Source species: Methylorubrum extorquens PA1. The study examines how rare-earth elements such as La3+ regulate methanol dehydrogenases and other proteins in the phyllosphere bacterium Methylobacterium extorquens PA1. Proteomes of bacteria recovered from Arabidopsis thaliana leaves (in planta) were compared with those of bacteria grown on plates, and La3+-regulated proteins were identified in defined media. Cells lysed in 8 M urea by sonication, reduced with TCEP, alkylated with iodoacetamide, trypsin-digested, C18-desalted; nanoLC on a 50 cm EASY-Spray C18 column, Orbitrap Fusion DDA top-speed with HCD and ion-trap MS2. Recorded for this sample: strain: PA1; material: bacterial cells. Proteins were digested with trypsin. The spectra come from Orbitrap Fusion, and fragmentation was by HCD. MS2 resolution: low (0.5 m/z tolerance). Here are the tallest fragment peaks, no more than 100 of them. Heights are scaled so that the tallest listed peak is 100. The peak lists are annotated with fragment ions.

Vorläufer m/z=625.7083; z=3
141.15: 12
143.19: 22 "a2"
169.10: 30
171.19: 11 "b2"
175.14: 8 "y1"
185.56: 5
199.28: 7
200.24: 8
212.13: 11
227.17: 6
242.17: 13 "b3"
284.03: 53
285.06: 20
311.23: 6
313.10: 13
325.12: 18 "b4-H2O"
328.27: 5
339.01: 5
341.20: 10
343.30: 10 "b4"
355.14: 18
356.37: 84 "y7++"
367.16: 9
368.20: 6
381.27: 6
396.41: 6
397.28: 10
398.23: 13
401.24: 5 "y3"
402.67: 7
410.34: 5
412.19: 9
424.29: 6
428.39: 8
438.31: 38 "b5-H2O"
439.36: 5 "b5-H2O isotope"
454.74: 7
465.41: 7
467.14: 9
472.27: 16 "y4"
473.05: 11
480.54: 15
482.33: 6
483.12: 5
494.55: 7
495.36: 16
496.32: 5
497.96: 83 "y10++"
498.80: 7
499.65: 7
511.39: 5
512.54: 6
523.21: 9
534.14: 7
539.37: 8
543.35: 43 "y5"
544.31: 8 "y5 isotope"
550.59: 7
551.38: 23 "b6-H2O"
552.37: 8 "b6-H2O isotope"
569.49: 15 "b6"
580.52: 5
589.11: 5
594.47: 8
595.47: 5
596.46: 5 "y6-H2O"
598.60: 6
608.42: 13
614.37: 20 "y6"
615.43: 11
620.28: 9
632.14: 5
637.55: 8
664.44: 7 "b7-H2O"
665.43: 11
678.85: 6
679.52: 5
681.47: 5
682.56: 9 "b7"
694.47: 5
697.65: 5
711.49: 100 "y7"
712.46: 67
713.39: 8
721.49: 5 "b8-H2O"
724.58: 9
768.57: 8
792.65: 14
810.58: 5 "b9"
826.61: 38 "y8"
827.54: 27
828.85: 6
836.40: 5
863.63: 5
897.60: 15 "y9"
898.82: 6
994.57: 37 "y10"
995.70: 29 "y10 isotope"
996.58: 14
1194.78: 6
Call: GLATILLGAAPADPAAAILR
Certainty: 99%
Precursor mass error: +2.2 ppm | Matched intensity: 48% | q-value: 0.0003 | Order taken from the database: G1-L2, G8-A9